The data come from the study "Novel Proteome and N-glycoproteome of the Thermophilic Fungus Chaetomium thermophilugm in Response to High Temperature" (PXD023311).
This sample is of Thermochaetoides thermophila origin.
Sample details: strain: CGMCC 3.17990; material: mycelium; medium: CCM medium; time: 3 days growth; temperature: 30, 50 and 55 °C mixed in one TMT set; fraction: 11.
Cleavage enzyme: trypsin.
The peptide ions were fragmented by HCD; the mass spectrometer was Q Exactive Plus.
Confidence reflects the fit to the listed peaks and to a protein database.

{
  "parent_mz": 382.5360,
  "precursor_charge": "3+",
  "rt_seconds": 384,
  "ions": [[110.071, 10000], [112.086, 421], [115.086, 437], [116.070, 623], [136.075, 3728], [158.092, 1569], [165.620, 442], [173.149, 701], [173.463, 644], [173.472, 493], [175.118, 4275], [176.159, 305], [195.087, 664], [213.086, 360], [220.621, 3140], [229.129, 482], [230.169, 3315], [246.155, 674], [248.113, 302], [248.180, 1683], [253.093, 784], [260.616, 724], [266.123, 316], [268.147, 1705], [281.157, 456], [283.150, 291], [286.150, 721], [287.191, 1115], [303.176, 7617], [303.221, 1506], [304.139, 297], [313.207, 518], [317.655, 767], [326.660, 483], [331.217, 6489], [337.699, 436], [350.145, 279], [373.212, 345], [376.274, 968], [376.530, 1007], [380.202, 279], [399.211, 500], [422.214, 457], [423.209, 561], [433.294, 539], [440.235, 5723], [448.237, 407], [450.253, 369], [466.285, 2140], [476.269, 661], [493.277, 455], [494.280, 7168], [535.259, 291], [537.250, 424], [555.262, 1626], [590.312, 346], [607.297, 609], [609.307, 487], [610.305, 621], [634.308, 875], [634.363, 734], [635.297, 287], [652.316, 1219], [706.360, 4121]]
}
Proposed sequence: (+229.16)-TYPDHGAR
Est. probability: 0.90
Chemical formula: C47[13C]4H77N14[15N]O15
Calculated mass: 1144.5828 Da
Explained intensity: 80%
Bonds covered: 7 of 7
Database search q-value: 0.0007
From protein: Protein ELYS (ELYS, G0S2G1)
Species: Chaetomium thermophilum
Neutral mass: 1144.586 Da
Marked peaks:
175.118	y1
246.155	y2
303.176	y3
440.235	y4
220.621	y4^2
555.262	y5
652.316	y6
326.660	y6^2
331.217	b1
494.280	b2
706.360	b4
422.214	b5^2
158.092	y1-NH3
229.129	y2-NH3
286.150	y3-NH3
423.209	y4-NH3
537.250	y5-H2O
634.308	y6-H2O
317.655	y6-H2O^2
476.269	b2-H2O
303.221	a1
466.285	a2
376.530	p-H2O^3
195.087	HG internal
213.086	PD internal
253.093	DH internal
266.123	HGA internal
350.145	PDH internal
110.071	imm. H
112.086	imm. R-NH3
136.075	imm. Y
230.169	whole tag